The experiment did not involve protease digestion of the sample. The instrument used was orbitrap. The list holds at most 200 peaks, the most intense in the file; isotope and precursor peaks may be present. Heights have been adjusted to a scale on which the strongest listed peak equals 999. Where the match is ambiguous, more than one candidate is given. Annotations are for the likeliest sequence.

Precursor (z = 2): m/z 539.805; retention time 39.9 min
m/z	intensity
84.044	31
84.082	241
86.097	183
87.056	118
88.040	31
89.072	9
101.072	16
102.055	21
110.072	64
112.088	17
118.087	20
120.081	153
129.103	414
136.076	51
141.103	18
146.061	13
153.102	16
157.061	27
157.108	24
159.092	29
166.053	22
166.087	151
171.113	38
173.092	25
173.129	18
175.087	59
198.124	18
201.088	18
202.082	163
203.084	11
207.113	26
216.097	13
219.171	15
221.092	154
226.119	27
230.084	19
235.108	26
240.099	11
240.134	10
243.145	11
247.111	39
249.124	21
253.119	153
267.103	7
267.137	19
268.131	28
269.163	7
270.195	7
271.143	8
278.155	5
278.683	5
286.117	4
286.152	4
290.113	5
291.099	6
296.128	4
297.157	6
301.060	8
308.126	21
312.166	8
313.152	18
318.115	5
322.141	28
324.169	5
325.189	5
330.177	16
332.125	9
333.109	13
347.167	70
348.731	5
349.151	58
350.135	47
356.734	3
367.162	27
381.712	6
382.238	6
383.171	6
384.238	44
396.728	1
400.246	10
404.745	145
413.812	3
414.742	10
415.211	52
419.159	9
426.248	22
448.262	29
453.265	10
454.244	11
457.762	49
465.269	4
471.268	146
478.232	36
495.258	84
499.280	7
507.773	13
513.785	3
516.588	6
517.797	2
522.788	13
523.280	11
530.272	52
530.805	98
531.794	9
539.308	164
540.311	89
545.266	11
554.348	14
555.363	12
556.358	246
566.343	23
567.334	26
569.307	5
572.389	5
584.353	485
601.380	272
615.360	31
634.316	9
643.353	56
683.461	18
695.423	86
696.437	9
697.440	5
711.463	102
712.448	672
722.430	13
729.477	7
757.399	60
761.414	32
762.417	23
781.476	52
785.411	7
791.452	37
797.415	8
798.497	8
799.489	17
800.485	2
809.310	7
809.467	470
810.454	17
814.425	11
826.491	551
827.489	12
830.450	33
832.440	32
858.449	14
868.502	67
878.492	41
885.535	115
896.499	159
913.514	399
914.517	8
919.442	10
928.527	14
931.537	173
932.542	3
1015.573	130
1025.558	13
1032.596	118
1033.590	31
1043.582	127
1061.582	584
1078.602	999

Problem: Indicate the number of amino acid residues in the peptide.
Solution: The peptide is 9 residues long.

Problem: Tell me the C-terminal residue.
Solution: Phenylalanine, symbol F.

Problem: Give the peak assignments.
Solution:
166.09	y1 +F
253.12	y2 +S
367.16	y3 +N
495.26	y4 +K
270.20	b2 +RL
384.24	b3 +N
471.27	b4 +S
584.35	b5 +I
712.45	b6 +K
826.49	b7 +N
235.11	y2-H2O
349.15	y3-H2O
350.14	y3-NH3
478.23	y4-NH3
454.24	b4-NH3
566.34	b5-H2O
695.42	b6-NH3
809.47	b7-NH3
404.75	b7-H2O(2+)
896.50	b8-NH3
448.26	b8-H2O(2+)
556.36	a5
798.50	a7
530.81	parent-H2O(2+)
1078.60	parent
202.08	internal NS
243.15	internal KN
312.17	internal KNS-H2O
330.18	internal KNS
84.08	immonium K-NH3
86.10	immonium L/I
87.06	immonium N
112.09	immonium R-NH3
120.08	immonium F
203.08	internal NS isotope
827.49	b7 isotope

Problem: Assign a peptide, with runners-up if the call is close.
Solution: RLNSIKNSF 0.99

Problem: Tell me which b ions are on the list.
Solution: b2, b3, b4, b5, b6 and b7.

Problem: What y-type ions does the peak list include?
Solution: y1, y2, y3 and y4.